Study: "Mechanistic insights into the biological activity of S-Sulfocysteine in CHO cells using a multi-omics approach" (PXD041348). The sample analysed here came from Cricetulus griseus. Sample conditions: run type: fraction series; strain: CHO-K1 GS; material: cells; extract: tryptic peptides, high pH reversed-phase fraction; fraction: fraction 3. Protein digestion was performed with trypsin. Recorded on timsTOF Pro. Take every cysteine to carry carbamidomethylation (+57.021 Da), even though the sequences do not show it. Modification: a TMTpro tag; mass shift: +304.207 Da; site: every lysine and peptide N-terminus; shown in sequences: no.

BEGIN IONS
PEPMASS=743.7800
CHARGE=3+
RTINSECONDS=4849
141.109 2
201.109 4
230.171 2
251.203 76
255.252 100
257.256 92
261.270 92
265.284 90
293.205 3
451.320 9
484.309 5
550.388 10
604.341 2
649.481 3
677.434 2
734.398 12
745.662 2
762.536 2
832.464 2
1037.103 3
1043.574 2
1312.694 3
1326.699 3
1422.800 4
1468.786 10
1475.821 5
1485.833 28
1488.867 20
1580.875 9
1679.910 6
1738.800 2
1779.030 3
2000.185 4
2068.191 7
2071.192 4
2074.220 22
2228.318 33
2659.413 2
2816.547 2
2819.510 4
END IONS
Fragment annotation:
m/z 451.32: y1
m/z 550.39: y2
m/z 734.40: b7²⁺
m/z 762.54: y4
m/z 1580.88: b8
m/z 1779.03: b10
Top candidate: KEEQQTDLVVK
How sure: 0.90
Chemical formula: C80[13C]21H172N18[15N]6O30 | Precursor mass error: -0.7 ppm | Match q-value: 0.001 | Protein: HIRA-interacting protein 3 (Hirip3, G3I4I2) | Location: 137-147 | Protein's organism: Cricetulus griseus | Precursor neutral mass: 2228.318 Da